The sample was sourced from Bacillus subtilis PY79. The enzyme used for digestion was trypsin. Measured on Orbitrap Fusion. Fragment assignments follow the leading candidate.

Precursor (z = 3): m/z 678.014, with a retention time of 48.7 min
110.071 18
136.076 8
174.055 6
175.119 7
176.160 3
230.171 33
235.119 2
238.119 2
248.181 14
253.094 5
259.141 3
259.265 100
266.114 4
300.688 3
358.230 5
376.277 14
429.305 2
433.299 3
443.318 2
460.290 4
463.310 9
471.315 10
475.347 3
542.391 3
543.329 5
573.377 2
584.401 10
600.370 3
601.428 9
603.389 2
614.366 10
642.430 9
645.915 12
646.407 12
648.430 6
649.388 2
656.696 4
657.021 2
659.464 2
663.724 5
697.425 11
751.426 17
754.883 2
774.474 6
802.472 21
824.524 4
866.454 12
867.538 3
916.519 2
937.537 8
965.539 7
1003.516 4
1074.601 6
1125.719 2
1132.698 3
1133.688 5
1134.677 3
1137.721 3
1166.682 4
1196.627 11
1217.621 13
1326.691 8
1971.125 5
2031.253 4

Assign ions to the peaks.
{"175.119": "y1", "460.290": "y4", "358.230": "b2", "471.315": "b3", "584.401": "b4", "802.472": "b5", "965.539": "b6", "1217.621": "b8", "259.141": "y2-NH3", "543.329": "y5-CH4SO", "614.366": "y6-CH4SO", "751.426": "y7-CH4SO", "866.454": "y8-CH4SO", "1003.516": "y9-CH4SO", "443.318": "a3", "774.474": "a5", "937.537": "a6", "110.071": "imm H", "136.076": "imm Y", "230.171": "intact tag"}

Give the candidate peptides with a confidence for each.
(tmt)-GAILW(diox)YHDHAM(ox)ALTR [strong]